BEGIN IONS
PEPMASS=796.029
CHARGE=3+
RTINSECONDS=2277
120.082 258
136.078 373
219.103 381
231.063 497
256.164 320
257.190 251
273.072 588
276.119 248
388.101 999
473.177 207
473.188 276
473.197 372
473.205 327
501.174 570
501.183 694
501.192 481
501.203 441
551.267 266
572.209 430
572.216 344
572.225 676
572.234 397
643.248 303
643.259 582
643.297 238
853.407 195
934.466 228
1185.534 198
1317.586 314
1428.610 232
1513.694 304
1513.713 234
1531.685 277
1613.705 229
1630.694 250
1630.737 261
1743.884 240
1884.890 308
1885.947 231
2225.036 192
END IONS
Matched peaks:
- b6, 643.259
- b4, 501.192
- b5, 572.234
- y2, 219.103
- a4, 473.205
- int(AAL), 256.164
- b17, 1884.890
- y15, 1630.737
- y3, 276.119
- y16, 1743.884
- y18, 1885.947
- y15-NH3, 1613.705
- y18-H2O(2+), 934.466
Proposed sequence: QENEAALENGIKNEENTEPGAE
P(correct): 0.90
Modifications: none | Theoretical neutral mass: 2385.0568 Da | Organism: Homo sapiens | Neutral mass: 2385.065 Da | Order taken from the database: Q1-E4, E8-T17, E18-P19, A21-E22

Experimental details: Source organism: Homo sapiens. HLA-DQ-bound peptides were purified with an HLA-DQ-specific antibody from 16 HLA-homozygous B lymphoblastoid cell lines covering 14 frequent HLA-DQ molecules. The data were used to train and evaluate a peptide presentation predictor and to test whether trans-only HLA-DQ alpha/beta variants contribute to the HLA-DQ immunopeptidome. Each cell line's eluate was fractionated by reversed-phase HPLC, and each fraction was run separately. Conditions of this sample: run type: fraction series; strain: IHW09090; material: HLA-homozygous B lymphoblastoid cells; medium: RPMI with 15% fetal bovine serum and sodium pyruvate; extract: HLA-DQ-bound peptides (SPVL3 antibody affinity eluate); fraction: RP-HPLC fraction 25. Digestion enzyme: none used. The data come from TripleTOF 5600.